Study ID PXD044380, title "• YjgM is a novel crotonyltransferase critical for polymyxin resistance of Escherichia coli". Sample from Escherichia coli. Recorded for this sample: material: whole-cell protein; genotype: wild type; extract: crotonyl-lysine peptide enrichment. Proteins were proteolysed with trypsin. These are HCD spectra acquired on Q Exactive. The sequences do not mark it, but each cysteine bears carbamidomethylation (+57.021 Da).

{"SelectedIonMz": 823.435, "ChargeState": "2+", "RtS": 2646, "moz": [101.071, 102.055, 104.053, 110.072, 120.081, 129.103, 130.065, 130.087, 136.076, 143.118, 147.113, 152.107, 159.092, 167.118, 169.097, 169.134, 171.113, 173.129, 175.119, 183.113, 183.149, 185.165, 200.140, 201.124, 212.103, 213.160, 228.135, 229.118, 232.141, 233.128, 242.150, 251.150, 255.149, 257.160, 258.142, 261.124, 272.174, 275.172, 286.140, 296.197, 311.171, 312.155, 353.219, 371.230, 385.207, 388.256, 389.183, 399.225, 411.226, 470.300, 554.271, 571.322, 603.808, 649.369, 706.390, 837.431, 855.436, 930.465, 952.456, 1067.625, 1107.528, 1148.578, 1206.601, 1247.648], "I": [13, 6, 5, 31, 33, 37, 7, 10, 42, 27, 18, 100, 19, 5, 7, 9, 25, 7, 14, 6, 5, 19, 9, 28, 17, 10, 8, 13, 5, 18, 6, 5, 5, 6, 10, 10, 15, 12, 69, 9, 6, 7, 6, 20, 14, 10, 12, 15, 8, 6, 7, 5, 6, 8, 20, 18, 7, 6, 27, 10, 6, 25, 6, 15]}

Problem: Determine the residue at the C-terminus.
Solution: It is lysine (K).

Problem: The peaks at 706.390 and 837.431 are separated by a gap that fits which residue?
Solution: The step is 131.041; methionine (M) has residue mass 131.040 and matches it.

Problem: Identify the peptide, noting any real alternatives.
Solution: GIDIVK[+68.0262]DMGGGFLQK, probability 0.99

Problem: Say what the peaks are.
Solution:
147.113,y1
275.172,y2
388.256,y3
649.369,y6
706.390,y7
837.431,y8
952.456,y9
1148.578,y10
1247.648,y11
171.113,b2
286.140,b3
399.225,b4
129.103,y1-H2O
130.087,y1-NH3
257.160,y2-H2O
371.230,y3-NH3
143.118,a2
258.142,a3
411.226,internal VK[+68.0262]D
101.071,Imm-Q
104.053,Imm-M
120.081,Imm-F

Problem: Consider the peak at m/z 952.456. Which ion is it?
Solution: m/z 952.456 is labelled y9, which refers to the last 9 residues (DMGGGFLQK), charge 1+.

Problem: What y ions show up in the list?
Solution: y1, y2, y3, y6, y7, y8, y9, y10 and y11.